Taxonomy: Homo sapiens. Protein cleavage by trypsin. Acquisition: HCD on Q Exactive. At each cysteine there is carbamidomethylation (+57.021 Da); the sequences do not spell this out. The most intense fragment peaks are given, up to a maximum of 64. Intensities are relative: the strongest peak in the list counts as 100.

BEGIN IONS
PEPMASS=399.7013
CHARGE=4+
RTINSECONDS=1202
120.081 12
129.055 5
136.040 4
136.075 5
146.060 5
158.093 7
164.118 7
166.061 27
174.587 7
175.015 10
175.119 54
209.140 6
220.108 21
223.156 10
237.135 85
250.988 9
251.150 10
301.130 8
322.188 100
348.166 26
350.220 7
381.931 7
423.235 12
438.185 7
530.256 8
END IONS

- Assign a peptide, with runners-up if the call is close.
  1) VHIYHHTGNNTFR (prob. 99%)

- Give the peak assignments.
  m/z 175.119: y1+
m/z 322.188: y2+
m/z 423.235: y3+
m/z 237.135: b2+
m/z 350.220: b3+
m/z 530.256: b9++
m/z 158.093: y1-NH3+
m/z 209.140: a2+
m/z 223.156: int(HI-CO)
m/z 251.150: int(HI)
m/z 301.130: int(YH)
m/z 438.185: int(YHH)
m/z 120.081: immonium F
m/z 136.075: immonium Y

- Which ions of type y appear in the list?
  y1, y2 and y3.

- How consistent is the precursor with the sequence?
  Calc. m/z 399.7011, error +0.5 ppm.